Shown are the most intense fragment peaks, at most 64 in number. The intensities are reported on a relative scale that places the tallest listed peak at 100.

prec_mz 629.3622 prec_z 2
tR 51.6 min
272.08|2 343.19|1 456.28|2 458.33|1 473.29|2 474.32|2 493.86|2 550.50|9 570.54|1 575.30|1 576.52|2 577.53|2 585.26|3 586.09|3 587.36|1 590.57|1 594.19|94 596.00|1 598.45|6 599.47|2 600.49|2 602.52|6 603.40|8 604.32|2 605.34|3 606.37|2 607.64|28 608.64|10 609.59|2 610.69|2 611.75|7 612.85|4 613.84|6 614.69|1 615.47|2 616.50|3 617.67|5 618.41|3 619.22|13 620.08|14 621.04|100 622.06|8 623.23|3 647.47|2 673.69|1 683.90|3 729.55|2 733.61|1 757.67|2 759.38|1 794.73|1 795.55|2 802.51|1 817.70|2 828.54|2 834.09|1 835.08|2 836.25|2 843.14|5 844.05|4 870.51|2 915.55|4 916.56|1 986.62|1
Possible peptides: {"[Carbamyl]-DLASVNNLLKK": "moderate"}
Measured neutral mass: 1256.710 Da
Assigned peaks:
| m/z | ion |
|---|---|
| 493.86 | y9^2 |
| 550.50 | y10^2 |
| 598.45 | y5-NH3 |
| 599.47 | y5-NH3 isotope |
| 615.47 | y5 |
| 620.08 | precursor-H2O^2 |
| 729.55 | y6 |
| 828.54 | y7 |
| 915.55 | y8 |
| 916.56 | y8 isotope |

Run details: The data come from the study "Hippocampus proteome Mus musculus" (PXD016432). Source species: Mus musculus. Proteolysis was carried out with trypsin. Mass spectrometer Orbitrap Fusion ETD, fragmentation CID. Fragments were measured at unit resolution, so match them within 0.5 m/z.